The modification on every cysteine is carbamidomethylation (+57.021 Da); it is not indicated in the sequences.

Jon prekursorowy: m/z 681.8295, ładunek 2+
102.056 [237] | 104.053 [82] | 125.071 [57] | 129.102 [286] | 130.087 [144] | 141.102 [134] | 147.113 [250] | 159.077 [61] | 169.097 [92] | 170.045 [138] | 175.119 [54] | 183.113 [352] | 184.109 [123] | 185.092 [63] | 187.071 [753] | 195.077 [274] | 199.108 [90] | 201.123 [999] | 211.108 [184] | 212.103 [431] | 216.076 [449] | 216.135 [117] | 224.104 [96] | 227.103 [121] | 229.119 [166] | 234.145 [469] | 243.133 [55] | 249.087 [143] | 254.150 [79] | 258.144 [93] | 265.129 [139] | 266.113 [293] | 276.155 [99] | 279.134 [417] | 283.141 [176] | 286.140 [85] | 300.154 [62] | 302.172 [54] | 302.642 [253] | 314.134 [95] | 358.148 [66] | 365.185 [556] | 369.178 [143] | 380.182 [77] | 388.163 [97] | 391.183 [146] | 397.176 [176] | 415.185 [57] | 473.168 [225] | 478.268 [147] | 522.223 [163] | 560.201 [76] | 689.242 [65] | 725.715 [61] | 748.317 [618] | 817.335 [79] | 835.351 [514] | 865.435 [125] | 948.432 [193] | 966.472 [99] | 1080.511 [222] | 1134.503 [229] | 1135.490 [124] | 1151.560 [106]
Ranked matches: {"NPANTNCLIMSK": "99%"}
Mods: only the fixed ones | Precursor error: +0.9 ppm | Intensity explained: 34% | Backbone bonds with an ion: 8 of 11 | Termini: one end was not made by the enzyme | Residues whose order the peaks leave open: N1-P2, N6-L8
Explained peaks:
102.056 [237] <unassigned> | 104.053 [82] <M immonium> | 125.071 [57] <unassigned> | 129.102 [286] <y1-18> | 130.087 [144] <y1-17> | 141.102 [134] <unassigned> | 147.113 [250] <y1> | 159.077 [61] <unassigned> | 169.097 [92] <unassigned> | 170.045 [138] <unassigned> | 175.119 [54] <unassigned> | 183.113 [352] <unassigned> | 184.109 [123] <a2> | 185.092 [63] <unassigned> | 187.071 [753] <unassigned> | 195.077 [274] <b2-17> | 199.108 [90] <unassigned> | 201.123 [999] <unassigned> | 211.108 [184] <unassigned> | 212.103 [431] <b2> | 216.076 [449] <unassigned> | 216.135 [117] <y2-18> | 224.104 [96] <unassigned> | 227.103 [121] <unassigned> | 229.119 [166] <unassigned> | 234.145 [469] <y2> | 243.133 [55] <unassigned> | 249.087 [143] <unassigned> | 254.150 [79] <unassigned> | 258.144 [93] <unassigned> | 265.129 [139] <b3-18> | 266.113 [293] <b3-17> | 276.155 [99] <unassigned> | 279.134 [417] <unassigned> | 283.141 [176] <b3> | 286.140 [85] <unassigned> | 300.154 [62] <unassigned> | 302.172 [54] <unassigned> | 302.642 [253] <unassigned> | 314.134 [95] <unassigned> | 358.148 [66] <unassigned> | 365.185 [556] <y3> | 369.178 [143] <unassigned> | 380.182 [77] <unassigned> | 388.163 [97] <int. NCL> | 391.183 [146] <unassigned> | 397.176 [176] <b4> | 415.185 [57] <unassigned> | 473.168 [225] <unassigned> | 478.268 [147] <y4> | 522.223 [163] <unassigned> | 560.201 [76] <unassigned> | 689.242 [65] <unassigned> | 725.715 [61] <unassigned> | 748.317 [618] <unassigned> | 817.335 [79] <unassigned> | 835.351 [514] <unassigned> | 865.435 [125] <y7> | 948.432 [193] <unassigned> | 966.472 [99] <y8> | 1080.511 [222] <y9> | 1134.503 [229] <unassigned> | 1135.490 [124] <unassigned> | 1151.560 [106] <y10>

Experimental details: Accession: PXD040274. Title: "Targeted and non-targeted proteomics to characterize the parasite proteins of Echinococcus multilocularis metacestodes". The sample under study is from Echinococcus multilocularis. Conditions of this sample: material: metacestode vesicle tissue; method: nanoLC C18, Q Exactive, data-dependent label-free. Enzyme used for proteolysis: trypsin. Peptides were fragmented with HCD.